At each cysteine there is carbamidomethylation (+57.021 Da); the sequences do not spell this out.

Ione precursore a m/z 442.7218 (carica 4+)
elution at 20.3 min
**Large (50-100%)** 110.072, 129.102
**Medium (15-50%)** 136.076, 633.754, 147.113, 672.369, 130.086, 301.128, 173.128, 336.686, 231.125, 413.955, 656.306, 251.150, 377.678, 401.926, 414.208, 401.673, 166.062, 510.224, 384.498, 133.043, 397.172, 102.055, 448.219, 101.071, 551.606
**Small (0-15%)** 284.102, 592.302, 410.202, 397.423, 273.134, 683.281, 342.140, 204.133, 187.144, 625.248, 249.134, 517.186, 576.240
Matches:
1. KHPCCVLSNPDQKGK	probable
Elemental formula: C73H122N24O23S2; Source protein: Nuclear factor 1 B-type (NFIB, O00712); Measured neutral mass: 1766.858 Da; Order not shown by the fragments: K1-C5, V6-L7, S8-N9, P10-K13
Fragment assignments: Imm-H 110.072, y1-H2O 129.102, y1 147.113, y6 672.369, y1-NH3 130.086, y6^2+ 336.686, Imm-C(cam) 133.043, b7^2+ 448.219, Imm-Q 101.071, b5 683.281, b5^2+ 342.140, y2 204.133, b2-NH3 249.134, int(PCCV) 517.186

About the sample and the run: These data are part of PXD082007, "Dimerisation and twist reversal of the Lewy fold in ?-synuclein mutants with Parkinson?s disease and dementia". Organism(s): Homo sapiens. Recorded for this sample: material: brain; extract: sarkosyl-insoluble fraction; method: label-free LC-MS/MS, Q Exactive Plus. The protease here was trypsin. The experiment used HCD for fragmentation.